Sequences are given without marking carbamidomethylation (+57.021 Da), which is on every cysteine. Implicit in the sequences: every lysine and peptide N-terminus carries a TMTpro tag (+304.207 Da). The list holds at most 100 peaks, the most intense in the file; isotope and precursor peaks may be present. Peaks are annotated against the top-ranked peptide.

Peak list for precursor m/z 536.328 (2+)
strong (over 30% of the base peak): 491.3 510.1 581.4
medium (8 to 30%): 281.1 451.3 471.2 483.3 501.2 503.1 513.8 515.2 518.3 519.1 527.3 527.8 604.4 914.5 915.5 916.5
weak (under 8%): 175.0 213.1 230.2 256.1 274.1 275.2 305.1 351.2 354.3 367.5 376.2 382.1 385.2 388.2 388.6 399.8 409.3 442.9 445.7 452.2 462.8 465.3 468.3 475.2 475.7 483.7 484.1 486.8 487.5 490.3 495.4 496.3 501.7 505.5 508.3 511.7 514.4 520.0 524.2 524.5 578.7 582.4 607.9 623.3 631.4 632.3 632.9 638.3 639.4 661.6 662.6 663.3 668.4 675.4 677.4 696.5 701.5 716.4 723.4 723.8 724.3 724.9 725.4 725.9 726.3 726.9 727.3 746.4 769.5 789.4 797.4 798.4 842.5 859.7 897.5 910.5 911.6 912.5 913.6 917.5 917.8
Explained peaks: 175.0 (y1 +R); 274.1 (y2 +V); 468.3 (y4 +PP); 581.4 (y5 +L); 376.2 (b1 +A); 491.3 (b2 +D); 604.4 (b3 +L); 798.4 (b5 +PP); 897.5 (b6 +V); 451.3 (y4-NH3); 527.3 (prec-H2O^2); 452.2 (y4-NH3+i); 582.4 (y5+i)
ID: ADLPPVR - confident
Calculated monoisotopic mass: 1070.6409 Da | Share of listed intensity explained: 38% | Bonds covered: 5 of 6 | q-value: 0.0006 | Measured neutral mass: 1070.641 Da | Residues whose order the peaks leave open: none

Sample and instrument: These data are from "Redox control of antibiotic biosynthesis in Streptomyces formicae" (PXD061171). Species: Streptomyces formicae. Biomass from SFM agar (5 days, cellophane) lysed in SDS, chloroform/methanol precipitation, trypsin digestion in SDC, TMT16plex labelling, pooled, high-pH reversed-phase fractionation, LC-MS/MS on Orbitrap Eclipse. The sample: material: whole-cell biomass; medium: SFM agar; time: 5 days growth. Cleaved with trypsin. Fragmentation was carried out by CID, with Orbitrap Eclipse as the instrument. Low-resolution MS/MS; allow 0.5 m/z on fragment masses.